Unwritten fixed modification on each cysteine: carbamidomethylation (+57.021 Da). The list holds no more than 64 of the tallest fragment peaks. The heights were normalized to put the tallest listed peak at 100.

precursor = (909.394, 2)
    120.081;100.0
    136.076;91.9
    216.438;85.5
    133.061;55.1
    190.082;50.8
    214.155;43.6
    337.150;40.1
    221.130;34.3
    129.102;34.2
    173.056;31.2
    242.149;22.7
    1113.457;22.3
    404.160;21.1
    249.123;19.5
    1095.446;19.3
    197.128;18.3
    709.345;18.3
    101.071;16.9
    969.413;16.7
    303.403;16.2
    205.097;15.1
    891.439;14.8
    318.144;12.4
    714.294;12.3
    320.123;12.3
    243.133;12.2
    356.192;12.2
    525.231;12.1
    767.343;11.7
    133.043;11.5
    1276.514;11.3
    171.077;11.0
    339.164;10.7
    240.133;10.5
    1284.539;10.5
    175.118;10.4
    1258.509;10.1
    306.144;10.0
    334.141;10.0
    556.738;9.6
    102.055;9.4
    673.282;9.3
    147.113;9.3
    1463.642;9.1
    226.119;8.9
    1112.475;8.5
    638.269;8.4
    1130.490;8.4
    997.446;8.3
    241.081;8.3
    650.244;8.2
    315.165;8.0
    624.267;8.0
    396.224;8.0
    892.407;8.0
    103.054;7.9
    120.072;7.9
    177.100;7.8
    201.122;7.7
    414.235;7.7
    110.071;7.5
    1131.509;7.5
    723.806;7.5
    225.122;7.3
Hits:
1) QLNYQHSDGSYSTFGN [90%]
Calculated mass: 1816.7653 Da; Matched intensity: 60%; Bond coverage: 7 of 15; Protein's organism: Mus musculus; Measured neutral mass: 1816.773 Da
Fragment matches:
ion	m/z
y1	133.061
y2	190.082
y3	337.150
y5	525.231
b2	242.149
b3	356.192
b10	1130.490
y2-NH3	173.056
y3-NH3	320.123
b2-NH3	225.122
b3-NH3	339.164
b6-NH3	767.343
b8-NH3	969.413
b10-H2O	1112.475
b10-NH3	1113.457
b10-H2O²⁺	556.738
b11-NH3	1276.514
b11-H2O²⁺	638.269
b13-H2O	1463.642
a1	101.071
a2	214.155
int FG-CO	177.100
int FG	205.097
int TF-CO	221.130
int TF	249.123
int TFG	306.144
immonium H	110.071
immonium F	120.081
immonium Y	136.076

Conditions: Species listed for the study: Homo sapiens and Mus musculus. Metagenome-informed metaproteomics of stool and mucosa was used to profile host, dietary and microbial proteins together in mice and humans under colonization, diet changes, antibiotic perturbation and inflammation. These runs are mouse stool samples taken at different days of an antibiotic (ampicillin) perturbation. The proteins were cleaved with trypsin. Fragmented using HCD.